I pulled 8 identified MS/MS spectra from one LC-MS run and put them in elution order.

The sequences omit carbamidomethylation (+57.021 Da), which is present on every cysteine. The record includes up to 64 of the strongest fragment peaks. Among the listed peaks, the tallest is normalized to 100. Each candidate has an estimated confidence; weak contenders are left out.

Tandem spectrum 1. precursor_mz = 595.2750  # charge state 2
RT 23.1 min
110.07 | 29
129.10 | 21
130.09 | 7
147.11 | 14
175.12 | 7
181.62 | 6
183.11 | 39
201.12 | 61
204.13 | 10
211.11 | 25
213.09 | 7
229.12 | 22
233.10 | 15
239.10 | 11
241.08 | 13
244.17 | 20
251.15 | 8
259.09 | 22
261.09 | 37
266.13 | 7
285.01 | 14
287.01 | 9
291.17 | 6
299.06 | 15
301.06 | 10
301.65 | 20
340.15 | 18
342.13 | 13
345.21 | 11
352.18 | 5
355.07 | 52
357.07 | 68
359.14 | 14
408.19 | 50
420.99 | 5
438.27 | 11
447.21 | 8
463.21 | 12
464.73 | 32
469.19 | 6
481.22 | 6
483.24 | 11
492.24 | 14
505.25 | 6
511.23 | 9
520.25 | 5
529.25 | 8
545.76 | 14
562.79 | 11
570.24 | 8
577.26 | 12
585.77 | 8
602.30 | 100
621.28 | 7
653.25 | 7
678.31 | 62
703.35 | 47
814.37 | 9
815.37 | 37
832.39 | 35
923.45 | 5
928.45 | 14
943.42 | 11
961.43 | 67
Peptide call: EVEETPCTPK
Reliability: almost certain
Other contenders: n/a
PTMs: only the fixed ones
Formula: C49H80N12O20S
Matched intensity: 51%
Cleavages seen: 8 of 9
Stretches of unproven order: E1-V2
Annotation: 602.30 y5+; 961.43 y8+; 201.12 a2+; 408.19 y7-NH3++; 703.35 y6+; 815.37 y7-NH3+; 832.39 y7+; 211.11 b2-H2O+; 259.09 internal EE; 229.12 b2+; 129.10 y1-H2O+; 244.17 y2+; 301.65 y5++; 340.15 b3-H2O+; 147.11 y1+; 359.14 internal TPC; 241.08 internal EE-H2O; 345.21 y3+; 943.42 y8-H2O+; 814.37 y7-H2O+; 570.24 b5-H2O+; 130.09 y1-NH3+; 481.22 y8++; 469.19 b4-H2O+; 505.25 y4+; 352.18 y6++

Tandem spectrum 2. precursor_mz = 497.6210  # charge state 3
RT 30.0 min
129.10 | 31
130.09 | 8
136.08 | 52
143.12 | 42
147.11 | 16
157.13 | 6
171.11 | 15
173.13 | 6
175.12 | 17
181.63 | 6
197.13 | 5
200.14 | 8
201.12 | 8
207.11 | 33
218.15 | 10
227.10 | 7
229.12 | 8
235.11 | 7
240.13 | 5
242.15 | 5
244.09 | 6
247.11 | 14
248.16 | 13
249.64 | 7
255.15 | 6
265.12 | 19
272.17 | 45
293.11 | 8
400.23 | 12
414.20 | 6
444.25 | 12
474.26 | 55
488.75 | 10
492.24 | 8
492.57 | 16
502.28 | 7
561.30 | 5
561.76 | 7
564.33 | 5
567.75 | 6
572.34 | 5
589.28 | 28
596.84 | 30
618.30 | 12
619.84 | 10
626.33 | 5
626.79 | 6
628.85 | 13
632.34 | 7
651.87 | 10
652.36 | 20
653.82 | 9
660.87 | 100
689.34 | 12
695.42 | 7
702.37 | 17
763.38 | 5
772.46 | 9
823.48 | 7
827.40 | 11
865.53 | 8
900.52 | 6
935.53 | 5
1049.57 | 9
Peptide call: AVQTRPVLQPEPR
Reliability: almost certain
Other contenders: n/a
PTMs: none
Formula: C65H111N21O19
Matched intensity: 34%
Cleavages seen: 7 of 12
Stretches of unproven order: A1-V2, T4-R5, P6-L8, P10-E11
Annotation: 660.87 y11++; 272.17 y2+; 143.12 a2+; 596.84 y10++; 652.36 y11-NH3++; 175.12 y1+; 171.11 b2+; 651.87 y11-H2O++; 865.53 b8+; 249.64 y4++; 255.15 y2-NH3+; 626.33 y5+; 935.53 y8+
Probable co-eluting peptide: AYENLQTVKPEAK/3 at m/z 497.60, with 147.11 y1+; 218.15 y2+; 235.11 b2+; 444.25 y4+; 572.34 y5+; 772.46 y7+; 900.52 y8+

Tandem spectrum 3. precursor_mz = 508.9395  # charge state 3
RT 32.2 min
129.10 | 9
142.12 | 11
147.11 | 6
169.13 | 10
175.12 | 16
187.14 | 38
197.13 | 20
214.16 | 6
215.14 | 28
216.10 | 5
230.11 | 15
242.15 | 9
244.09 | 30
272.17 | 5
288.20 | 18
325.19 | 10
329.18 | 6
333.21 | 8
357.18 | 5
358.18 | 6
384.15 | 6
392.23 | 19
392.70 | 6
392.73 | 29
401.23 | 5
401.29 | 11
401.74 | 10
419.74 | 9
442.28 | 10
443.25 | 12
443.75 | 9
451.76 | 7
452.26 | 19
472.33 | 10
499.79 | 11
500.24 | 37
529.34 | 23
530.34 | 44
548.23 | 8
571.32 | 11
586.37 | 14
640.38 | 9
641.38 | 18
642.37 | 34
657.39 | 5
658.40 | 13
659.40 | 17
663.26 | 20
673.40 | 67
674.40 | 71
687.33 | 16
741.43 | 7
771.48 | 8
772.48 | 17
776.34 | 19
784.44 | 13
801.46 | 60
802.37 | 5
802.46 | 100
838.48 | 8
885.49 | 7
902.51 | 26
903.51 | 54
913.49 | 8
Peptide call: SKDTSPAPVAEAVPR
Reliability: highly likely
Other contenders: n/a
PTMs: none
Formula: C65H109N19O23
Matched intensity: 7%
Cleavages seen: 6 of 14
Stretches of unproven order: S1-A7, V9-A10, A12-V13
Annotation: 687.33 b7+; 175.12 y1+; 571.32 y5+; 442.28 y4+; 419.74 y8++; 838.48 y8+; 741.43 y7+; 392.70 b8++; 272.17 y2+
Probable co-eluting peptide: ITQSNAILR/2 at m/z 508.30, with 215.14 b2+; 288.20 y2+; 401.29 y3+; 472.33 y4+; 586.37 y5+; 673.40 y6+; 801.46 y7+; 902.51 y8+

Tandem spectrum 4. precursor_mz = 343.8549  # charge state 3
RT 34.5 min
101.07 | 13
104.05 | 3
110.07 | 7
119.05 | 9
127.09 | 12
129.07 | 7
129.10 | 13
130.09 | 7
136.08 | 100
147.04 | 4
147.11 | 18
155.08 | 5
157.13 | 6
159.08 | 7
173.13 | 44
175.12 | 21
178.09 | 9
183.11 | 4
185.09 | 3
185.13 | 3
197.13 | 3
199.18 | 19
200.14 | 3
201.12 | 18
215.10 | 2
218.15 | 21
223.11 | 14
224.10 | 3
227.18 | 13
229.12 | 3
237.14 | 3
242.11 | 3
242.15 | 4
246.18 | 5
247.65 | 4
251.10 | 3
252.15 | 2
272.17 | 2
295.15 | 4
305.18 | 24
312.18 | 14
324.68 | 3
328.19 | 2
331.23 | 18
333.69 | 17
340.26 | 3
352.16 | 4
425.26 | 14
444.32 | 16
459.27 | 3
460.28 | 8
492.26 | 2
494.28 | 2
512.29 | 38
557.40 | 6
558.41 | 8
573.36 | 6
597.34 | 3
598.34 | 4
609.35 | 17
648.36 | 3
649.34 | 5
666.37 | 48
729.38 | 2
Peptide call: YSLGPSLHR
Reliability: almost certain
Other contenders: n/a
PTMs: none
Formula: C46H72N14O13
Matched intensity: 62%
Cleavages seen: 7 of 8
Stretches of unproven order: Y1-S2
Annotation: 136.08 Y immonium; 666.37 y6+; 173.13 internal SL-CO; 512.29 y4+; 305.18 y5++; 175.12 y1+; 201.12 internal SL; 609.35 y5+; 333.69 y6++; 312.18 y2+; 223.11 a2+; 425.26 y3+; 127.09 internal GP-CO; 110.07 H immonium; 155.08 internal GP; 649.34 y6-NH3+; 295.15 y2-NH3+; 247.65 y4-H2O++; 183.11 internal SL-H2O; 251.10 b2+; 242.11 internal GPS; 324.68 y6-H2O++; 185.09 internal PS; 224.10 internal GPS-H2O; 648.36 y6-H2O+; 494.28 y4-H2O+
Probable co-eluting peptide: GAIILAK/2 at m/z 343.23, with 129.07 b2+; 147.11 y1+; 218.15 y2+; 242.15 b3+; 331.23 y3+; 444.32 y4+; 557.40 y5+

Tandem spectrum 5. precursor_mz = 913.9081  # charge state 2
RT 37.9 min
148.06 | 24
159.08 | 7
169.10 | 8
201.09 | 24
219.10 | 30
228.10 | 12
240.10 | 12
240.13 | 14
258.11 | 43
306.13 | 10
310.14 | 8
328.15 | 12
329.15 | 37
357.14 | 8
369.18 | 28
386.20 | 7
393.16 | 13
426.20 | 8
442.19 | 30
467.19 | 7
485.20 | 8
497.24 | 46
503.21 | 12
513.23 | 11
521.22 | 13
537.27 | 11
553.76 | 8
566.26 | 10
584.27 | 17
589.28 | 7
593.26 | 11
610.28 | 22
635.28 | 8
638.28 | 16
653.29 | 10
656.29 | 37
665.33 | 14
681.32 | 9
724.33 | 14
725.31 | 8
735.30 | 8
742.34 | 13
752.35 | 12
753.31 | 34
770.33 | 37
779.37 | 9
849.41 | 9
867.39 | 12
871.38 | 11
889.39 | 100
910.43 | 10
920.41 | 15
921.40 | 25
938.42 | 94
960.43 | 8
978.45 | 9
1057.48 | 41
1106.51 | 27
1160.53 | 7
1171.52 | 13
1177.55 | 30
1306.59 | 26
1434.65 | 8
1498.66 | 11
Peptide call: AGEAPTENPAPAAEQSSAE
Reliability: almost certain
Other contenders: n/a
PTMs: none
Formula: C74H115N21O33
Matched intensity: 83%
Cleavages seen: 14 of 18
Stretches of unproven order: A1-E3, T6-E7, P11-A12
Annotation: 889.39 y9+; 938.42 b10+; 497.24 internal PAAEQ; 258.11 b3+; 1057.48 y11+; 329.15 b4+; 656.29 b7+; 770.33 b8+; 753.31 b8-NH3+; 442.19 internal PTEN; 219.10 y2+; 1177.55 b13+; 369.18 internal PAAE; 1106.51 b12+; 1306.59 b14+; 921.40 b10-NH3+; 148.06 y1+; 201.09 y2-H2O+; 610.28 internal PTENPA; 584.27 internal PAAEQS; 638.28 b7-H2O+; 920.41 b10-H2O+; 240.13 internal APA; 742.34 a8+; 1171.52 y12+; 393.16 y4+; 521.22 y5+; 503.21 y5-H2O+; 328.15 internal PTE; 240.10 b3-H2O+; 867.39 b9+; 871.38 y9-H2O+; 537.27 internal PAPAAE; 1498.66 y15+; 910.43 a10+; 306.13 y3+; 426.20 b5+; 310.14 internal PTE-H2O; 169.10 internal AP; 1434.65 b15+; 960.43 y10+; 159.08 internal SA; 1160.53 b13-NH3+

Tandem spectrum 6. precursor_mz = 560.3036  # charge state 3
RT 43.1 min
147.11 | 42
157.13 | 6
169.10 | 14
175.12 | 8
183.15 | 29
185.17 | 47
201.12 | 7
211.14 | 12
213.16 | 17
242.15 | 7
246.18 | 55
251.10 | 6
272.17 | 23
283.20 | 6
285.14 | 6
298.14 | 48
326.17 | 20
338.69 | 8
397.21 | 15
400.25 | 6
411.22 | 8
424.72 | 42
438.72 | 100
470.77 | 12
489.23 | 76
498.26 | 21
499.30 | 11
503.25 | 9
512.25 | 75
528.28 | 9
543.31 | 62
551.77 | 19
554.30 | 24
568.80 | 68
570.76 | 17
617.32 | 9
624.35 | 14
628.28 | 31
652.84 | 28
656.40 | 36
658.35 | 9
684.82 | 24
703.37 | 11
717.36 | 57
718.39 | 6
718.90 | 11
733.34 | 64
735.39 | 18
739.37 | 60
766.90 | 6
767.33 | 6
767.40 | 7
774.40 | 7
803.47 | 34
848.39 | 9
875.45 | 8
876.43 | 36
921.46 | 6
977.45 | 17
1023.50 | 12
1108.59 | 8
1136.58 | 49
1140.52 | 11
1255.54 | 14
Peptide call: RPLQEDHFLPAEVK
Reliability: almost certain
Other contenders: n/a
PTMs: none
Formula: C76H119N21O22
Matched intensity: 62%
Cleavages seen: 9 of 13
Stretches of unproven order: R1-E5
Annotation: 438.72 b7++; 512.25 b8++; 568.80 b9++; 543.31 y5+; 739.37 b6+; 717.36 b12++; 246.18 y2+; 1136.58 b9+; 298.14 internal PAE; 147.11 y1+; 656.40 y6+; 876.43 b7+; 803.47 y7+; 183.15 internal PL-CO; 652.84 b11++; 554.30 prec-H2O+++; 397.21 internal PAEV; 624.35 b5+; 169.10 internal PA; 211.14 internal PL; 470.77 y8++; 1023.50 b8+; 617.32 b10++; 503.25 b8-H2O++; 528.28 y9++; 411.22 internal LPAE; 175.12 b3-H2O++; 1108.59 a9+; 242.15 internal LQ; 767.40 b13++ isotope; 285.14 internal HF; 766.90 b13++

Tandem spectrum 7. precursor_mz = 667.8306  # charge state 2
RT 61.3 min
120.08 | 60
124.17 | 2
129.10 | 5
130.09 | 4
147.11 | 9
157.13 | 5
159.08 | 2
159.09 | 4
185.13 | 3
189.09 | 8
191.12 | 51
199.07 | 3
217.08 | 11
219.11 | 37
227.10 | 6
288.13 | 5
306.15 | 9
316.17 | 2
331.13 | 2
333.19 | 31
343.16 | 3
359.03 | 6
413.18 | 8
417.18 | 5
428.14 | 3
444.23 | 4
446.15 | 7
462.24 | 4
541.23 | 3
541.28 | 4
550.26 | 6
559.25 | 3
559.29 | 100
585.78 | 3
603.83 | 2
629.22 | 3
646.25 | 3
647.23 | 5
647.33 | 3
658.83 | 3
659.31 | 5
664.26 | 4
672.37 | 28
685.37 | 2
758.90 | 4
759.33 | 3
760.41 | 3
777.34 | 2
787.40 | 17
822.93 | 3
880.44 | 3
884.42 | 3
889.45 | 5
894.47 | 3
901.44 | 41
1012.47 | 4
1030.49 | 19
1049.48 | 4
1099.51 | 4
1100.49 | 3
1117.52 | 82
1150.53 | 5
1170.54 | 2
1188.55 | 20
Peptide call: ALTCEIEELEK
Reliability: highly likely
Other contenders: n/a
PTMs: only the fixed ones
Formula: C56H95N13O22S
Matched intensity: 11%
Cleavages seen: 6 of 10
Protein's organism: Cricetulus griseus
Stretches of unproven order: A1-L2, E7-E10
Annotation: 1188.55 b10+; 147.11 y1+; 1150.53 y9+; 659.31 prec-NH3++; 129.10 y1-H2O+; 157.13 a2+; 889.45 y7+; 130.09 y1-NH3+; 1049.48 y8+; 185.13 b2+; 658.83 prec-H2O++; 760.41 y6+; 647.33 y5+; 1170.54 b10-H2O+
Probable co-eluting peptide: FASENDLPEWK/2 at m/z 668.32, with 219.11 b2+; 306.15 b3+; 333.19 y2+; 462.24 y3+; 559.29 y4+; 664.26 b6+; 672.37 y5+; 777.34 b7+; 787.40 y6+; 901.44 y7+; 1030.49 y8+; 1117.52 y9+

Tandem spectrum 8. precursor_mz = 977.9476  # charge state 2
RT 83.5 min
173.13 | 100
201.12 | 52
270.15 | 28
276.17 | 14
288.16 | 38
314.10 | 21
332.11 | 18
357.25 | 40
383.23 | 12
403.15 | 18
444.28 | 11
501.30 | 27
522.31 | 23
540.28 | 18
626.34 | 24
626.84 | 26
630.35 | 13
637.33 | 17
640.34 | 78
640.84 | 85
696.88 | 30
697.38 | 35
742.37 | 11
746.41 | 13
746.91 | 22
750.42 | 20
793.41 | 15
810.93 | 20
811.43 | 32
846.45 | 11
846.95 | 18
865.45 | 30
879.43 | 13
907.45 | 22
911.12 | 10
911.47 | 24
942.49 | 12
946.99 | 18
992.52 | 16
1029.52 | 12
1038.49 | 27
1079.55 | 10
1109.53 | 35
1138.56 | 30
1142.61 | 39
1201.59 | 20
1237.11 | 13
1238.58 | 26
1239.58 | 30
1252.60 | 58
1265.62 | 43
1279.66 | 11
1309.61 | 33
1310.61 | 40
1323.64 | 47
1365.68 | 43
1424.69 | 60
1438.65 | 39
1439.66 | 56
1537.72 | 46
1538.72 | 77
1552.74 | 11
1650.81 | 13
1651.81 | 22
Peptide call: DSEAQTANCLDLDFVTR
Reliability: almost certain
Other contenders: n/a
PTMs: only the fixed ones
Formula: C80H127N23O32S
Matched intensity: 20%
Cleavages seen: 11 of 16
Protein's organism: Cricetulus griseus
Stretches of unproven order: D1-E3, C9-L10, F14-V15, T16-R17
Annotation: 1424.69 y12+; 1252.60 y10+; 1323.64 y11+; 1138.56 y9+; 865.45 y7+; 522.31 y4+; 314.10 b3-H2O+; 750.42 y6+; 332.11 b3+; 403.15 b4+; 637.33 y5+; 276.17 y2+; 1552.74 y13+

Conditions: Species sampled: Cricetulus griseus. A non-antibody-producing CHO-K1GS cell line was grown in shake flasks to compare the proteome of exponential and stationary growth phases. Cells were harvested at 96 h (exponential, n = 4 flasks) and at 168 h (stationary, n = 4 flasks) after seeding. Sample conditions: strain: CHO-K1GS (non-antibody producing); material: cell pellet; medium: CD FortiCHO with 4 mM L-glutamine; treatment: cycloheximide before harvest; dose: 100 µg/ml for 5 min; time: 96 h (exponential phase). Enzyme: trypsin. Run on Orbitrap Eclipse, fragmented with HCD.